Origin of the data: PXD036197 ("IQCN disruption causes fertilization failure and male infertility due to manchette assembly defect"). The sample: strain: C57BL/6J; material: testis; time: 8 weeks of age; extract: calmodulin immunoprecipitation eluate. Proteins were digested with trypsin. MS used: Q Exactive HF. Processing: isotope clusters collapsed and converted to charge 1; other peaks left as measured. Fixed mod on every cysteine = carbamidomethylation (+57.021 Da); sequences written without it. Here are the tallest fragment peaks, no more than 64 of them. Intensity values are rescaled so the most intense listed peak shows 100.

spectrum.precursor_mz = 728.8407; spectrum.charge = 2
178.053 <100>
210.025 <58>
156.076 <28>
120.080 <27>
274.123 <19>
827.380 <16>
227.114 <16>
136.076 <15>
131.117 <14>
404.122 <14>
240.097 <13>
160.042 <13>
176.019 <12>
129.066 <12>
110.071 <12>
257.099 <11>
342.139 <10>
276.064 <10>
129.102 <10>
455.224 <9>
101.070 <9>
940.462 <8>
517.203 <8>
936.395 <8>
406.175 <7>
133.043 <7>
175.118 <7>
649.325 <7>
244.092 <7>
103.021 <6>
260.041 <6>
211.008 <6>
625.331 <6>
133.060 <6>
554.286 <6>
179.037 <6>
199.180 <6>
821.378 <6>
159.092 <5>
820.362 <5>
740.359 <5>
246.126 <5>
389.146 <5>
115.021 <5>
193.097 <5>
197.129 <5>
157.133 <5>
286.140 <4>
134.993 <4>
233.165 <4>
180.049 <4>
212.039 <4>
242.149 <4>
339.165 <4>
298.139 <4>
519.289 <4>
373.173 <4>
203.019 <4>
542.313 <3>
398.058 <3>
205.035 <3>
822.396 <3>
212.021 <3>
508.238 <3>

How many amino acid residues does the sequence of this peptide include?
Peptide length = 13 residues.

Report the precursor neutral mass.
First m/z − 1.00728, then × 2: 1455.667 Da.

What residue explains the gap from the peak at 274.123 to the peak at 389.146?
The gap is 115.023, which matches aspartate (D), residue mass 115.027.

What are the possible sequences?
#1 ICDQISDAVLDAH: confident

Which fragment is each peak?
ion	m/z
imm Q	101.070
imm H	110.071
imm C(cam)	133.043
y1	156.076
y2	227.114
a2	246.126
b2	274.123
int. DAV	286.140
y3	342.139
int. SDAV	373.173
b3	389.146
int. CDQ	404.122
y4	455.224
b4	517.203
y5	554.286
y6	625.331
y7	740.359
y8	827.380
y9	940.462